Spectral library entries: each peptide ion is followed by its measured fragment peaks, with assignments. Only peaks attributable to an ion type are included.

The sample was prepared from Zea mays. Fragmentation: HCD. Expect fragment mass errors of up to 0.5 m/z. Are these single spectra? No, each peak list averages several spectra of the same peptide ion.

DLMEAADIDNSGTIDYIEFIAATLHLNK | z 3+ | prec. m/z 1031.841
135.99 ... 0.238 imm(Y)
201.19 ... 1.000 a2
229.13 ... 0.838 b2
261.15 ... 0.687 y2
332.29 ... 0.302 a3
360.14 ... 0.281 b3
374.26 ... 0.202 y3
489.28 ... 0.221 b4
511.39 ... 0.390 y4
560.39 ... 0.293 b5
624.48 ... 0.183 y5
725.56 ... 0.287 y6
796.57 ... 0.299 y7
867.64 ... 0.613 y8
868.60 ... 0.439 y8 M+1
980.66 ... 0.278 y9
1127.74 ... 0.293 y10
1256.76 ... 0.407 y11
1369.91 ... 0.258 y12
1647.96 ... 0.221 y14
Posterior probability: 99%

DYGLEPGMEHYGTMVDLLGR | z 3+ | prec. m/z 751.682
136.01 ... 0.210 imm(Y)
175.15 ... 0.084 y1
251.13 ... 0.691 a2
279.08 ... 0.247 b2
336.12 ... 0.400 b3
458.37 ... 0.237 y4
573.41 ... 0.088 y5
631.56 ... 0.110 y11++
672.51 ... 0.084 y6
790.09 ... 0.112 y14++
803.59 ... 0.094 y7
829.70 ... 0.112 y15-H2O++
838.69 ... 1.000 y15++
889.66 ... 0.099 b16-H2O++
894.13 ... 0.381 y16-H2O++
961.60 ... 0.381 y9
962.63 ... 0.178 y9 M+1
987.91 ... 0.121 y18++
1124.66 ... 0.322 y10
1125.64 ... 0.163 y10 M+1
1261.71 ... 0.189 y11
1262.71 ... 0.077 y11 M+1
Posterior probability: 99%

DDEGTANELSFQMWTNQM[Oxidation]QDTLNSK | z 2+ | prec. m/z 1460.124
348.35 ... 0.839 y3
461.35 ... 0.450 y4
562.39 ... 0.707 y5
571.26 ... 0.392 b6-H2O
677.48 ... 0.732 y6
703.36 ... 0.322 b7
805.48 ... 0.771 y7
814.39 ... 0.386 b8-H2O
832.43 ... 0.772 b8
952.45 ... 0.427 y8
1015.37 ... 0.398 b10-NH3
1194.52 ... 0.649 y10
1195.50 ... 0.396 y10 M+1
1295.64 ... 1.000 y11
1296.66 ... 0.521 y11 M+1
1481.76 ... 0.713 y12
1482.78 ... 0.535 y12 M+1
1612.90 ... 0.358 y13
Posterior probability: 99%